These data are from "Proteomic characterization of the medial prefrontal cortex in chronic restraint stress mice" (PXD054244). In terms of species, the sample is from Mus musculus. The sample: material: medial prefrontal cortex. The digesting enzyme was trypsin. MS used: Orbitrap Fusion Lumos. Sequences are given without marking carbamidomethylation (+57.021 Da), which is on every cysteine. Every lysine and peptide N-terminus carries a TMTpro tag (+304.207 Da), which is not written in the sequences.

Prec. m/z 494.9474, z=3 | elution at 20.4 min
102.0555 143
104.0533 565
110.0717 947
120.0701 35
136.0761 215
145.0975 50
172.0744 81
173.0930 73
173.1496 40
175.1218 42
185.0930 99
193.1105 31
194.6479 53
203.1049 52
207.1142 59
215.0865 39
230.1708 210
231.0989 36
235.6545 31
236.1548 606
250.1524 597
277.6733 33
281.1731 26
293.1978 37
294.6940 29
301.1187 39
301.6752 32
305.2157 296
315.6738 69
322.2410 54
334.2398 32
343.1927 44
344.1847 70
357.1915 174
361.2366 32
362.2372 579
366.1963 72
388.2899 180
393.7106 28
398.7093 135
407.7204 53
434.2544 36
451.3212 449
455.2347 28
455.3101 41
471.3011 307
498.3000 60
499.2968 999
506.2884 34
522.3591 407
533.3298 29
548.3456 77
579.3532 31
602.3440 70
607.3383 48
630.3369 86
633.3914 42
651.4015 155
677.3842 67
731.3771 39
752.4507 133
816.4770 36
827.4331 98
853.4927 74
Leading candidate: GHMTTEAK (confidence 99%)
Modifications: only the fixed ones | Matched intensity: 68% | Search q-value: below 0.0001 | Neutral mass: 1481.820 Da | Order not shown by the fragments: none
Peak identities:
451.3212: y1
522.3591: y2
651.4015: y3
752.4507: y4
853.4927: y5
362.2372: b1
499.2968: b2
250.1524: b2^2
630.3369: b3
315.6738: b3^2
366.1963: b4^2
633.3914: y3-H2O
357.1915: b4-H2O^2
334.2398: a1
471.3011: a2
602.3440: a3
185.0930: int. TT-H2O
203.1049: int. TT
231.0989: int. TE
102.0555: imm. E
104.0533: imm. M
110.0717: imm. H
305.2157: whole tag